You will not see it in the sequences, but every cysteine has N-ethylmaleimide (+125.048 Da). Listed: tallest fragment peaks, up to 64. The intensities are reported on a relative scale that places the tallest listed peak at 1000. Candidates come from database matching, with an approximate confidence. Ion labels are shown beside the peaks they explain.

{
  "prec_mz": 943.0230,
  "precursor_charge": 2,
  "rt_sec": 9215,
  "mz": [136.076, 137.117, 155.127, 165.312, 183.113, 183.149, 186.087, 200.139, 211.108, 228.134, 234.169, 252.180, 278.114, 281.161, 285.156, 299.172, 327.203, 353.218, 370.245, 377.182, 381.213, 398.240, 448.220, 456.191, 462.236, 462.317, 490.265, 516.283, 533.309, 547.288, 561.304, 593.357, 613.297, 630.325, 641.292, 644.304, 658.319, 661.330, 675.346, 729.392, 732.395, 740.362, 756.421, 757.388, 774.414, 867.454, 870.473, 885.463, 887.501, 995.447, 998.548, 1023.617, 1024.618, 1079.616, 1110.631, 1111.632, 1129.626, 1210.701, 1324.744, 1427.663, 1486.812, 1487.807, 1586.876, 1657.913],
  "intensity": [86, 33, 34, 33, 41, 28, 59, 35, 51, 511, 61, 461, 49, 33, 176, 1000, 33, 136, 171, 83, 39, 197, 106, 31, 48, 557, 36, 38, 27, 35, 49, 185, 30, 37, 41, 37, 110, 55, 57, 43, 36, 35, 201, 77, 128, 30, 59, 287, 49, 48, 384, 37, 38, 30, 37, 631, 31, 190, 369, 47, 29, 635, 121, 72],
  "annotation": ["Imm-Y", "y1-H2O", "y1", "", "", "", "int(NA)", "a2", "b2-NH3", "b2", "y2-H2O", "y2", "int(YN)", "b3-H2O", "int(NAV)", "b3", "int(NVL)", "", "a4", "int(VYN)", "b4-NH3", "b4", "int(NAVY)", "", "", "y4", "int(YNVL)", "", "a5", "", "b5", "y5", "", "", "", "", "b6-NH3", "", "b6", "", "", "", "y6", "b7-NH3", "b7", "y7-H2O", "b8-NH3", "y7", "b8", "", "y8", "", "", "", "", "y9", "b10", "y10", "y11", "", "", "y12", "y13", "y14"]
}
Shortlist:
* INAVYNVLLEYMPLPK(+8) 0.99
Modifications: a heavy SILAC label on K16
Molecular formula: C83[13C]6H141N17[15N]2O23S
Calculated monoisotopic mass: 1884.0310 Da
Mass error: +0.2 ppm
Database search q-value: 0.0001
Taxon: Drosophila melanogaster

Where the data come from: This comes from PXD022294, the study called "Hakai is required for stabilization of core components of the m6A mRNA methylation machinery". The sample was prepared from Drosophila melanogaster. Proteins were cut into peptides with trypsin. MS instrument: Q Exactive Plus | fragmentation: HCD.